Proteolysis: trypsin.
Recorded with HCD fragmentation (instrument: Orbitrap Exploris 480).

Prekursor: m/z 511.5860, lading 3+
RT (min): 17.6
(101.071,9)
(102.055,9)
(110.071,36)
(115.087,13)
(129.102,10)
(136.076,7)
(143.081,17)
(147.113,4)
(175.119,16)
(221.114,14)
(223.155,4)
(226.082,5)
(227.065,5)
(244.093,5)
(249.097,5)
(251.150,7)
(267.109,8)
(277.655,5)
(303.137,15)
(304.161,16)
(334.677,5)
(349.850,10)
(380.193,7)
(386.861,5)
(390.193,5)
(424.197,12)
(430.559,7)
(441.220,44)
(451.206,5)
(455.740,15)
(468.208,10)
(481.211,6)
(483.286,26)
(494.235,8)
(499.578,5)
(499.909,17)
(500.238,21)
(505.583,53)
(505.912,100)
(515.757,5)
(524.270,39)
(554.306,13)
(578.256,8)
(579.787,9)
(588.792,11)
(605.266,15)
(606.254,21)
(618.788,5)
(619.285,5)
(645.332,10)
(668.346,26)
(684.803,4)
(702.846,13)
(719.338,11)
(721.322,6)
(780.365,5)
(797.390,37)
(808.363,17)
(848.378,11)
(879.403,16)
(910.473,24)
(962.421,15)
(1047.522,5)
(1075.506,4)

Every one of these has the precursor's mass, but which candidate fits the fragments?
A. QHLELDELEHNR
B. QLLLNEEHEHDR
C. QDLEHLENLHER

C, sequence QDLEHLENLHER.

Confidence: 0.99
What each peak is:
m/z 101.071: a1
m/z 102.055: imm E
m/z 110.071: imm H
m/z 175.119: y1
m/z 221.114: y3++
m/z 223.155: internal HL-CO
m/z 226.082: b2-H2O
m/z 227.065: b2-NH3
m/z 244.093: b2
m/z 249.097: internal EH-H2O
m/z 251.150: internal HL
m/z 267.109: internal EH
m/z 277.655: y4++
m/z 303.137: b5-H2O++
m/z 304.161: y2
m/z 334.677: y5++
m/z 380.193: internal LEH
m/z 390.193: y6-H2O++
m/z 424.197: y3-NH3
m/z 430.559: y10+++
m/z 441.220: y3
m/z 455.740: y7++
m/z 468.208: b4-H2O
m/z 494.235: internal HLEN
m/z 505.583: precursor-H2O+++
m/z 505.912: precursor-NH3+++
m/z 515.757: y8-NH3++
m/z 524.270: y8++
m/z 554.306: y4
m/z 579.787: y9-H2O++
m/z 588.792: y9++
m/z 605.266: b5-H2O
m/z 606.254: b5-NH3
m/z 645.332: y10++
m/z 668.346: y5
m/z 702.846: y11++
m/z 719.338: b6-NH3
m/z 780.365: y6-NH3
m/z 797.390: y6
m/z 848.378: b7-NH3
m/z 910.473: y7
m/z 962.421: b8-NH3
m/z 1047.522: y8
m/z 1075.506: b9-NH3